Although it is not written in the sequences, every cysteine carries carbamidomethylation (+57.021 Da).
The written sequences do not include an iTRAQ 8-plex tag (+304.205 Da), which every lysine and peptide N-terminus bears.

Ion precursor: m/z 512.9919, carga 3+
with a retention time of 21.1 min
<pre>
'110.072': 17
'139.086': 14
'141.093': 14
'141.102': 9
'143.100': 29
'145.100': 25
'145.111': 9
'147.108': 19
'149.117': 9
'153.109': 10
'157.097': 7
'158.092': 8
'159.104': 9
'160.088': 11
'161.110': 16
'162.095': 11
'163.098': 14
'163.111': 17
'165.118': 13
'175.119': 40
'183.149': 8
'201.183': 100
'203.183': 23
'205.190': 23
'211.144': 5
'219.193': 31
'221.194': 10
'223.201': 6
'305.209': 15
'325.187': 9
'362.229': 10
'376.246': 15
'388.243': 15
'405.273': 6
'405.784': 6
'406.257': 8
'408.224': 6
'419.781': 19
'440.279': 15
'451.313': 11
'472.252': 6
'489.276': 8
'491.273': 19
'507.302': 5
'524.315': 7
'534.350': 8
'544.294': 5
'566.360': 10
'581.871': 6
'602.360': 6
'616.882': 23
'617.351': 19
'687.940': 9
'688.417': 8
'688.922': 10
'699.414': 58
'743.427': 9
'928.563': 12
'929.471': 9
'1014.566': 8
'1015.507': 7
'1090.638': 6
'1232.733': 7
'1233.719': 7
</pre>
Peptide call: TKPLNTVR (confidence 99%)
Modifications: only the fixed ones | Formula: C54[13C]14H121N19[15N]2O18 | Calculated monoisotopic mass: 1535.9609 Da | Matched intensity: 20% | From protein: Collagen alpha-1(XII) chain (COL12A1, Q99715) | Position in protein: 1841-1848 | Organism: Homo sapiens | Neutral mass: 1535.954 Da | Residues whose order the peaks leave open: T6-V7
What each peak is: [(699.414, "y6"), (175.119, "y1"), (419.781, "b2(2+)"), (305.209, "cleaved tag"), (566.360, "y7(2+)"), (406.257, "b1"), (158.092, "y1-NH3"), (489.276, "y4"), (472.252, "y4-NH3"), (602.360, "y5"), (581.871, "b5(2+)")]

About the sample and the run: The sample derives from Homo sapiens. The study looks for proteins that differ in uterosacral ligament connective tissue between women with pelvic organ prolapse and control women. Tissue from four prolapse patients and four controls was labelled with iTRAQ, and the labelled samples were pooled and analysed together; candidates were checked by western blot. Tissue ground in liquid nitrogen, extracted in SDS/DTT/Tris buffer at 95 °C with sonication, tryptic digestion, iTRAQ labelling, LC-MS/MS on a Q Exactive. Experimental condition: material: uterosacral ligament connective tissue. Cleaved with trypsin. What were the spectra measured on? Q Exactive.